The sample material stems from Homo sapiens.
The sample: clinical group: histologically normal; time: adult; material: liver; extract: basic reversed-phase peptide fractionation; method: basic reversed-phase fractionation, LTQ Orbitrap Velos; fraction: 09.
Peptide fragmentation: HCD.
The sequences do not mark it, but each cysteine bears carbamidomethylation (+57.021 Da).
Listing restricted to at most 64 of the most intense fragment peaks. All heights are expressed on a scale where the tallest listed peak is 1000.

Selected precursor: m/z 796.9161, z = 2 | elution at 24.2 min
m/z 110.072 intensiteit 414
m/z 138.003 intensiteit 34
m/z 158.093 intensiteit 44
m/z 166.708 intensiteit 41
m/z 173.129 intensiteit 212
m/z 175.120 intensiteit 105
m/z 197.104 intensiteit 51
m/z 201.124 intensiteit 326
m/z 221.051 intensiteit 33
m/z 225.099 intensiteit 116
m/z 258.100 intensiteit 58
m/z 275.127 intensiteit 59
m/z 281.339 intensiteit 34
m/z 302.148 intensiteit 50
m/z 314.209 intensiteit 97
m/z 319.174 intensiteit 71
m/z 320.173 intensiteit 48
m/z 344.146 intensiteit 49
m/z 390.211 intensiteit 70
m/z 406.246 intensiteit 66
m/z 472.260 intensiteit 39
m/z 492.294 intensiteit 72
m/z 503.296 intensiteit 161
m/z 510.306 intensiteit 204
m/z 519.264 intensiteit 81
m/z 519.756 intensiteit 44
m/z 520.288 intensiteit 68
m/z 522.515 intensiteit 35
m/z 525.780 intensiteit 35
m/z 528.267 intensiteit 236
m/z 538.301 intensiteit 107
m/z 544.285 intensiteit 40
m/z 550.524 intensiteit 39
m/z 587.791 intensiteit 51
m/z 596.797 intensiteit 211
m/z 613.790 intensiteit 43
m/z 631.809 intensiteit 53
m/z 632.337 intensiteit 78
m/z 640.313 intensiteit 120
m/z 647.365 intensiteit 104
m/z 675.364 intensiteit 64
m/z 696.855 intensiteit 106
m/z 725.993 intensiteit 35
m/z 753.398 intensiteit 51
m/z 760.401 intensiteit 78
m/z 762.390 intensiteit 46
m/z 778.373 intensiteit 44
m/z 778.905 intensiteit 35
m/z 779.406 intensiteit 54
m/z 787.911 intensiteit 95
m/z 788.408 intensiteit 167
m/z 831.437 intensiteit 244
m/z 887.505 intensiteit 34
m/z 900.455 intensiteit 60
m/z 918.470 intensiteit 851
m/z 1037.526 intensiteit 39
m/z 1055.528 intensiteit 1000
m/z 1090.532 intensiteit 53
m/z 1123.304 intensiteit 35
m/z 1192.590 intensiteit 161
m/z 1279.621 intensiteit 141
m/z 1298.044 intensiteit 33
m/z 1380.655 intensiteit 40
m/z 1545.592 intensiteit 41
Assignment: SLLSHHSAQELAGSR [99%]
Calculated mass: 1591.8067 Da | Share of listed intensity explained: 85% | Protein's organism: Homo sapiens | Precursor neutral mass: 1591.818 Da
What each peak is:
175.12: y1
319.17: y3
390.21: y4
503.30: y5
632.34: y6
760.40: y7
831.44: y8
918.47: y9
1055.53: y10
528.27: y10^2
1192.59: y11
596.80: y11^2
1279.62: y12
640.31: y12^2
696.86: y13^2
753.40: y14^2
201.12: b2
314.21: b3
538.30: b5
675.36: b6
762.39: b7
1090.53: b10
158.09: y1-17
302.15: y3-17
900.46: y9-18
1037.53: y10-18
519.26: y10-18^2
519.76: y10-17^2
587.79: y11-18^2
520.29: b5-18
173.13: a2
510.31: a5
647.37: a6
787.91: prec-18^2
788.41: prec-17^2
197.10: int(SH-28)
225.10: int(SH)
275.13: int(HH)
110.07: imm(H)